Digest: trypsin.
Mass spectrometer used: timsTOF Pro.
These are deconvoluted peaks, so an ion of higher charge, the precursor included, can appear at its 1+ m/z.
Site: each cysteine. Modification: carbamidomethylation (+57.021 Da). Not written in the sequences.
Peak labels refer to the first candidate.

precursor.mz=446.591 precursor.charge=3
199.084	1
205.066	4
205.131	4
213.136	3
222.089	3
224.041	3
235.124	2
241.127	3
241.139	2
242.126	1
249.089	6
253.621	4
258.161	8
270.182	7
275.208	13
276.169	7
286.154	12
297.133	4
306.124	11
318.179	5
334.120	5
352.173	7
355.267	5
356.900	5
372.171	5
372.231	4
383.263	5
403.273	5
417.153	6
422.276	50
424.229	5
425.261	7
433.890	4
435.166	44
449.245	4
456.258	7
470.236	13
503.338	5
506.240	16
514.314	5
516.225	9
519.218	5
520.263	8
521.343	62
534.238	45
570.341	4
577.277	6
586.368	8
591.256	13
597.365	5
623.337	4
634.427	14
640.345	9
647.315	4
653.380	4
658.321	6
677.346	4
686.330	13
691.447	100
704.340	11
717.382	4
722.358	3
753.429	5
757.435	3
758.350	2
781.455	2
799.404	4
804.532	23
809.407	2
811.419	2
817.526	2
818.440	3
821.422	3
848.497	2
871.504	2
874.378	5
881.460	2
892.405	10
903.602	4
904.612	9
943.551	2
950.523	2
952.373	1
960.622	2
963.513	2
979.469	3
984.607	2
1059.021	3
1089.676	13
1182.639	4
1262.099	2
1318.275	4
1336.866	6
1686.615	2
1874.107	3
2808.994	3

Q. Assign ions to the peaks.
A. b(2) (249.09), int WV-CO (258.16), int VIG (270.18), y(2) (275.21), int FK (276.17), int WV (286.15), int M[Oxidation]W-CO (306.12), int M[Oxidation]W (334.12), int VIGL (383.26), b(3)-H2O (417.15), y(3) (422.28), parent-CH4SO+++ (425.26), b(3) (435.17), int WVIG (456.26), b(4)-CH4SO (470.24), a(4) (506.24), b(4)-H2O (516.23), y(4) (521.34), b(4) (534.24), y(5) (634.43), b(6)-CH4SO (640.35), b(5) (647.32), b(6)-H2O (686.33), y(6) (691.45), b(6) (704.34), b(7)-CH4SO (753.43), b(7)-H2O (799.40), y(7) (804.53), y(8) (903.60), y(9) (1089.68)

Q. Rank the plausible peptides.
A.
- TM[Oxidation]WVIGLVFKK - confident

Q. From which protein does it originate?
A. Poly(A) polymerase alpha (Papola, Q61183), residues 435 to 445.

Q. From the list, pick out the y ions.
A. y2, y3, y4, y5, y6, y7, y8 and y9.